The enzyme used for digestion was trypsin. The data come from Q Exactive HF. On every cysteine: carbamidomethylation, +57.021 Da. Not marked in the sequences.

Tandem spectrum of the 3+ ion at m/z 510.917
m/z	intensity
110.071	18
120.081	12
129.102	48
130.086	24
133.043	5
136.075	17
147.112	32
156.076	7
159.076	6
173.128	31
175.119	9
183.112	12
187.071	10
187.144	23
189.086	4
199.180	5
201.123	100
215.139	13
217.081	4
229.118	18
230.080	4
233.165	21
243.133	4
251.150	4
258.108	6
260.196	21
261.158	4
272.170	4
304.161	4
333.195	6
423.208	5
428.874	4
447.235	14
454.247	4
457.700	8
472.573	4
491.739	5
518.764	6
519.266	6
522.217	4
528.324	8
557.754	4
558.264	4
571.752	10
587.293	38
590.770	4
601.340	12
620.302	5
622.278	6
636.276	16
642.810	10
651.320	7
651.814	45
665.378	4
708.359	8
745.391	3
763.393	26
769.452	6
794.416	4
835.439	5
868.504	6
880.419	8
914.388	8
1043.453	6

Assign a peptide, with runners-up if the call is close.
DLEHRPYACELK - 0.99

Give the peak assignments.
110.071 is imm H | 129.102 is y1-H2O | 130.086 is y1-NH3 | 133.043 is imm C(cam) | 136.075 is imm Y | 147.112 is y1 | 201.123 is a2 | 215.139 is LE-CO internal | 229.118 is b2 | 243.133 is LE internal | 260.196 is y2 | 423.208 is EHR internal | 472.573 is y11^3 | 491.739 is b8^2 | 518.764 is y8^2 | 519.266 is y8^2+i | 571.752 is b9^2 | 587.293 is y9^2 | 620.302 is y5 | 636.276 is b10^2 | 642.810 is y10-H2O^2 | 651.320 is b5 | 651.814 is y10^2 | 708.359 is y11^2 | 880.419 is y7